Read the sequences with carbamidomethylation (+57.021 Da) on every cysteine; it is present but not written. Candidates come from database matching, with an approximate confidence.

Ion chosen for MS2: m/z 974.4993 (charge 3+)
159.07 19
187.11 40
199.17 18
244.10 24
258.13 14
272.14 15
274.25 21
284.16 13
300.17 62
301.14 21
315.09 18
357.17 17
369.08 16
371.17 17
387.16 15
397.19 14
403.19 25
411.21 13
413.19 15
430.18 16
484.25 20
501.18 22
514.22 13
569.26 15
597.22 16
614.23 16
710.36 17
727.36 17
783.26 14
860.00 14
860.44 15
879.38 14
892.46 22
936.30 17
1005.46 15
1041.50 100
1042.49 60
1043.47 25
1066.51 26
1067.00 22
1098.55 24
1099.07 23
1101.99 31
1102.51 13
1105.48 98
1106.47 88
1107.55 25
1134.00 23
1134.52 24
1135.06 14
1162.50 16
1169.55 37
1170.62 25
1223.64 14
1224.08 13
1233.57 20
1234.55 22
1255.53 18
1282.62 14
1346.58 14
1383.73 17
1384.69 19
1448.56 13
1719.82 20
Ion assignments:
* 274.25 = y2
* 403.19 = y3
* 879.38 = y7
* 1105.48 = y9
* 1233.57 = y10
* 1346.58 = y11
* 1005.46 = y17^2
* 1098.55 = y19^2
* 1134.00 = y20^2
* 1255.53 = y22^2
* 187.11 = b2
* 300.17 = b3
* 413.19 = b4
* 727.36 = b7
* 501.18 = y4-NH3
* 710.36 = b7-NH3
* 159.07 = a2
* 272.14 = a3
Top hit: GEIINEAGEIISTFTLKPETM(ox)LDEVR (fairly confident)
PTMs: oxidation on M21; Molecular formula: C127H209N31O45S; Precursor error: +0.7 ppm; Matched intensity: 32%; Bond coverage: 12 of 25; Protein's organism: Trichodesmium erythraeum; Neutral mass: 2920.476 Da

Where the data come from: The sample was taken from Trichodesmium erythraeum IMS101. Sample conditions: strain: IMS101. Enzyme: trypsin. The data come from Orbitrap Fusion. Expect fragment mass errors of up to 0.5 m/z.